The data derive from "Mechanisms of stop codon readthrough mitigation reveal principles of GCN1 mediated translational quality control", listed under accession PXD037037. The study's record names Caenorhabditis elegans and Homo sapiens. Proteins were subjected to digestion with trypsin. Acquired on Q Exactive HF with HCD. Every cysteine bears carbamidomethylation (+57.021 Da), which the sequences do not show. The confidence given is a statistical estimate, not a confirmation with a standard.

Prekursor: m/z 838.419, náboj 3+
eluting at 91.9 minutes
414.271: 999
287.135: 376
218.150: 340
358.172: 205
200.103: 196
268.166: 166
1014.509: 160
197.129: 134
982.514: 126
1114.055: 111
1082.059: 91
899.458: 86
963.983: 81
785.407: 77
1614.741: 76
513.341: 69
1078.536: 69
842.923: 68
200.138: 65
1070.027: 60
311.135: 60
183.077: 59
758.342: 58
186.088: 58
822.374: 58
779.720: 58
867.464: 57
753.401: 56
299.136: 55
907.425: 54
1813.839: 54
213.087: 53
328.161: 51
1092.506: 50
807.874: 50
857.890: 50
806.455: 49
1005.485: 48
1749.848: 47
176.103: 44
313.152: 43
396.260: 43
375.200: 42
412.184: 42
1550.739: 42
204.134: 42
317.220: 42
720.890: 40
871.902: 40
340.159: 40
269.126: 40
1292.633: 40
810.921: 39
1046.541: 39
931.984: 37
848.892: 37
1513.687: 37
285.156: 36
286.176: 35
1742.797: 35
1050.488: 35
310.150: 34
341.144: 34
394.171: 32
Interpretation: SAQAQTELDESHRDIM(ox)TAVPVAK
Confidence in the match: confident
Other contenders: none
Chemical formula: C104H173N31O39S | From protein: Dynein regulatory complex subunit 4 (CELE_Y18D10A.11, Q9XW20)
What each peak is: 218.150 is y2 | 317.220 is y3 | 414.271 is y4 | 513.341 is y5 | 720.890 is y13²⁺ | 785.407 is y14²⁺ | 842.923 is y15²⁺ | 899.458 is y16²⁺ | 963.983 is y17²⁺ | 1014.509 is y18²⁺ | 1078.536 is y19²⁺ | 1114.055 is y20²⁺ | 287.135 is b3 | 358.172 is b4 | 1050.488 is b19²⁺ | 200.138 is y2-H2O | 396.260 is y4-H2O | 810.921 is y15-CH4SO²⁺ | 867.464 is y16-CH4SO²⁺ | 931.984 is y17-CH4SO²⁺ | 982.514 is y18-CH4SO²⁺ | 1046.541 is y19-CH4SO²⁺ | 1070.027 is y19-NH3²⁺ | 1082.059 is y20-CH4SO²⁺ | 269.126 is b3-H2O | 340.159 is b4-H2O | 341.144 is b4-NH3 | 197.129 is int VP | 200.103 is int AQ | 268.166 is int AVP | 328.161 is int QAQ